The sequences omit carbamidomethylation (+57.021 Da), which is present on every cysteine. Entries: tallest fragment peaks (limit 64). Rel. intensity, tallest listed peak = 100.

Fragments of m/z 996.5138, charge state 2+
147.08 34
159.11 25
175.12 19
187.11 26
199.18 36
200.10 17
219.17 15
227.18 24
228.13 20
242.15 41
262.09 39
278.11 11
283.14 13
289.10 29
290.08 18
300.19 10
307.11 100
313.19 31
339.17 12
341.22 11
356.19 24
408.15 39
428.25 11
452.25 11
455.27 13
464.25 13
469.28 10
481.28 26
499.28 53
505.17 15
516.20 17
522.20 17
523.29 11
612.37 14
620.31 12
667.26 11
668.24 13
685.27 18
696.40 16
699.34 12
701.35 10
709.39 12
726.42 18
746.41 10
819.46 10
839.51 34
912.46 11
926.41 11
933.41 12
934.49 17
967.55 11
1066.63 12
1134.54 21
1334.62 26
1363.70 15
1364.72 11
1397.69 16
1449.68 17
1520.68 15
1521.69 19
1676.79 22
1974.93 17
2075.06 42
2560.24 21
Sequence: SVLQAINLQVQIYNTCQ
Chance of being right: 0.99
Modifications: only the fixed ones
Elemental formula: C86H142N24O28S
Error: -0.8 ppm
Explained intensity: 60%
Cleavages seen: 14 of 16
Protein match: Laminin subunit beta-2 (LAMB2, P55268)
Location: 1782-1798
Species: Homo sapiens
Measured neutral mass: 1991.013 Da
Explained peaks:
147.08	y1
159.11	a2
187.11	b2
200.10	QA internal
228.13	IN internal
242.15	LQ internal
262.09	TC internal
278.11	YN internal
289.10	y2-18
290.08	y2-17
300.19	b3
307.11	y2
313.19	LQA internal
341.22	VLQ internal
356.19	NLQ internal
408.15	y3
428.25	b4
455.27	NLQV internal
469.28	INLQ internal
481.28	b5-18
499.28	b5
505.17	y4-17
522.20	y4
612.37	b6
667.26	y5-18
668.24	y5-17
685.27	y5
709.39	b7-17
726.42	b7
839.51	b8
926.41	y7
967.55	b9
1066.63	b10

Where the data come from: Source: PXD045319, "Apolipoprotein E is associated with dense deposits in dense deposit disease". Taxonomy: Homo sapiens. Experimental condition: material: laser-microdissected glomeruli (FFPE kidney biopsy); clinical group: C3 glomerulonephritis. Digestion was done with trypsin.